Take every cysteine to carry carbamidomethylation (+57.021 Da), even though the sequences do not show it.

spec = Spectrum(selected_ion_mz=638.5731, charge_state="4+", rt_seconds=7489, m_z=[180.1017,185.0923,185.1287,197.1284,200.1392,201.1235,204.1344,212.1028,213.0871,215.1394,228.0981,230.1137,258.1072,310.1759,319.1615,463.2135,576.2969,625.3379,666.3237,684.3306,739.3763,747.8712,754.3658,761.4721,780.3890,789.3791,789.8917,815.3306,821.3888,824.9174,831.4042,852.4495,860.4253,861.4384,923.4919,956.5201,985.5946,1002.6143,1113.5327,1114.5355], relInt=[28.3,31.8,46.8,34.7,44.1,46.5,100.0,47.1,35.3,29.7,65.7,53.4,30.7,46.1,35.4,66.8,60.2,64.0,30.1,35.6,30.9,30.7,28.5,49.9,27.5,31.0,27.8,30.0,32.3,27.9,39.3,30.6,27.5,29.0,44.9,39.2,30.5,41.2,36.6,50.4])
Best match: AKPDGNTLLM(ox)AFDTHAINPFAYK, 0.90
Chemical formula: C116H175N29O34S; Calculated mass: 2550.2577 Da; Precursor error: +2.2 ppm; Source protein: Extra-cytoplasmic Solute Receptor (bug, Q1LJB2); Position in protein: 94-116; Observed mass: 2550.263 Da; Order taken from the database: A1-K2, P3-T7, A11-H15, A16-I17, P19-A21, Y22-K23
Peak labels: [(200.1392, "b2"), (310.1759, "y2"), (625.3379, "y5"), (666.3237, "b7-H2O"), (684.3306, "b7"), (739.3763, "y6"), (747.8712, "y13++"), (780.3890, "b8-NH3"), (821.3888, "y14++"), (923.4919, "y8")]

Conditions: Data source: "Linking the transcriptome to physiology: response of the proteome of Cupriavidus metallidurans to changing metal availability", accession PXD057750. Origin (species): Cupriavidus metallidurans CH34. Sample details: medium: Tris-buffered mineral salt medium with sodium gluconate. Protease for the digest: trypsin. Precursors were fragmented using HCD; instrument: Orbitrap Exploris 480.